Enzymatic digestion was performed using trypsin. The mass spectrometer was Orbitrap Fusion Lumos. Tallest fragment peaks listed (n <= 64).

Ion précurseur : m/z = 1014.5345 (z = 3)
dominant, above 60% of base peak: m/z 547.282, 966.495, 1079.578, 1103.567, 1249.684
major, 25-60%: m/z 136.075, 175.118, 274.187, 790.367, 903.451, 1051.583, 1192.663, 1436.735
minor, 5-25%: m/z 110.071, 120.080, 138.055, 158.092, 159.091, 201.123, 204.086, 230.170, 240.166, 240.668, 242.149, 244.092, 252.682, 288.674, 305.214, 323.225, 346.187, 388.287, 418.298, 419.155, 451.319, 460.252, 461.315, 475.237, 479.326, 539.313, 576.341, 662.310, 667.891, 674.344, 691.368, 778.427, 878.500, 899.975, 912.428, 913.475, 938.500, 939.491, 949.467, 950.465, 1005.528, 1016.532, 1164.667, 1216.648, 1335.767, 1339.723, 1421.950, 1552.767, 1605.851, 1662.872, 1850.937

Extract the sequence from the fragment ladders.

The precursor is at m/z 1014.5345, its charge is 3+, and its neutral mass is 3040.582 Da.

The y ladder begins at 19.018 (water plus a proton) and is read from the C-terminus:
y1 175.118: +156.100 = R
y2 274.187: +99.069 = V
y 460.252: +186.065 = a gap that may be W, or A + D, or E + G (this step gives no order)
y 547.282: +87.030 = S
y 662.310: +115.028 = D
y 790.367: +128.057 = Q
y 903.451: +113.084 = L/I
y 1016.532: +113.081 = L/I
y 1103.567: +87.035 = S
y 1216.648: +113.081 = L/I
y 1436.735: +220.087 = a gap that may be G + Y (this step gives no order)
End of the y ladder to MH+: 1604.85 = residues left unassigned

b series from the N-terminal end, starting value H+ (1.007):
b1 461.315: +460.308 = R with the terminal +304.21
b2 576.341: +115.026 = tentatively D
b3 691.368: +115.027 = D
b5 966.495: +275.127 = a gap that may be F + Q (this step gives no order)
b6 1079.578: +113.083 = L/I
b7 1192.663: +113.085 = L/I
b8 1249.684: +57.021 = G
b 1605.851: +356.167 = residues left unassigned
b 1662.872: +57.021 = G

b 1662.872 plus y 1216.648 differs from the neutral mass plus two protons by 163.08 = Y

Sequence with mass gaps: [TMTpro]-R(115.026 Da)D(275.127 Da)LLG(356.167 Da)GYLSLLQDS(186.065 Da)VR. Mass does not tell L from I, so L stands for either.

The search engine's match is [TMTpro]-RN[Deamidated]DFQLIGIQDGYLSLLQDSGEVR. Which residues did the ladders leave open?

- N[Deamidated]: calculated 115.027, observed 115.026
- FQ: calculated 275.127, observed 275.127
- IQD: calculated 356.170, observed 356.167
- GE: calculated 186.064, observed 186.065
The whole peptide comes to 3040.579 Da, against 3040.582 measured.

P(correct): 0.99
Annotation: 120.080 [immonium F], 136.075 [immonium Y], 158.092 [y1-NH3], 175.118 [y1], 201.123 [LS internal], 242.149 [QL internal], 244.092 [QD internal], 274.187 [y2], 288.674 [b2++], 305.214 [cleaved tag], 346.187 [b3++], 460.252 [y4], 461.315 [b1], 475.237 [b5-NH3++], 547.282 [y5], 576.341 [b2], 662.310 [y6], 674.344 [b3-NH3], 691.368 [b3], 790.367 [y7], 903.451 [y8], 913.475 [b13++], 938.500 [a5], 949.467 [b5-NH3], 950.465 [b5-NH3 isotope], 966.495 [b5], 1016.532 [y9], 1051.583 [a6], 1079.578 [b6], 1103.567 [y10], 1164.667 [a7], 1192.663 [b7], 1216.648 [y11], 1249.684 [b8], 1436.735 [y13], 1605.851 [b11], 1662.872 [b12]